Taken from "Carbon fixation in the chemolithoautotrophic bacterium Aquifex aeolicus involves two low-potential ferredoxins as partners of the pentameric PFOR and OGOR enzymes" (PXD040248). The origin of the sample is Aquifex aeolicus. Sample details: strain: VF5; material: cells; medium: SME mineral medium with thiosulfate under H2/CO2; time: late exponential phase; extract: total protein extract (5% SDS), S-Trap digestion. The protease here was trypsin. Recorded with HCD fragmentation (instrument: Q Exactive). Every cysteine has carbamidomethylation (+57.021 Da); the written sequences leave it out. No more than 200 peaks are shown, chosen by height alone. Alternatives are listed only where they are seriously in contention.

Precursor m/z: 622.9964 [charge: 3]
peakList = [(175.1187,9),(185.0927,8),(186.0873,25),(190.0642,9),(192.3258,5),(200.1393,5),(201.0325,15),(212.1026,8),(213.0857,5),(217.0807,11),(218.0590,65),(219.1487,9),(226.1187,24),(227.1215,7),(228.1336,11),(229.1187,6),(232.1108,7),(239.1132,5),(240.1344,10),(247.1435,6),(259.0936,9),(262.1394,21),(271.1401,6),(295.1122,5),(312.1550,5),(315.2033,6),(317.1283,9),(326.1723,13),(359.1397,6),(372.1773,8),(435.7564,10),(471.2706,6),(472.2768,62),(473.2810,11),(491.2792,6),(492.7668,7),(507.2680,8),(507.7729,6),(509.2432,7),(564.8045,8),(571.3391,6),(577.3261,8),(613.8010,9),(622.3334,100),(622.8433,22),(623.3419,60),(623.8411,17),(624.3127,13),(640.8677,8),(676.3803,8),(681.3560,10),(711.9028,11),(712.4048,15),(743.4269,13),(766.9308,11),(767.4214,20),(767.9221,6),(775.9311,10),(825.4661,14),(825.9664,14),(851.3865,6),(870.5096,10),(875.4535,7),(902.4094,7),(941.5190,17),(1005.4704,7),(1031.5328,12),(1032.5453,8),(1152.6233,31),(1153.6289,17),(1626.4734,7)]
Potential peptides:
#1 GCVQAAKPNPTTAVPIDK	99%
Formula: C80H135N23O26S
Precursor error: +0.2 ppm
Share of listed intensity explained: 45%
Cleavages seen: 11 of 17
Cleavage: one end was not made by the enzyme
Residues the ladder does not order: G1-C2, P8-N9, P10-T11, T12-A13, P15-I16, D17-K18
Fragment ions: 190.0642 a2 | 200.1393 internal-AK | 212.1026 internal-PN | 218.0590 b2 | 228.1336 internal-VQ | 229.1187 internal-ID | 262.1394 y2 | 271.1401 internal-QAA | 317.1283 b3 | 326.1723 internal-PID | 471.2706 y9^2+ | 472.2768 y4 | 473.2810 y4 iso1 | 571.3391 y5 | 640.8677 y12^2+ | 676.3803 y13^2+ | 711.9028 y14^2+ | 712.4048 y14^2+ iso1 | 743.4269 y7 | 766.9308 y15-H2O^2+ | 767.4214 y15-NH3^2+ | 767.9221 y15-NH3^2+ iso1 | 775.9311 y15^2+ | 825.4661 y16^2+ | 825.9664 y16^2+ iso1 | 941.5190 y9 | 1152.6233 y11 | 1153.6289 y11 iso1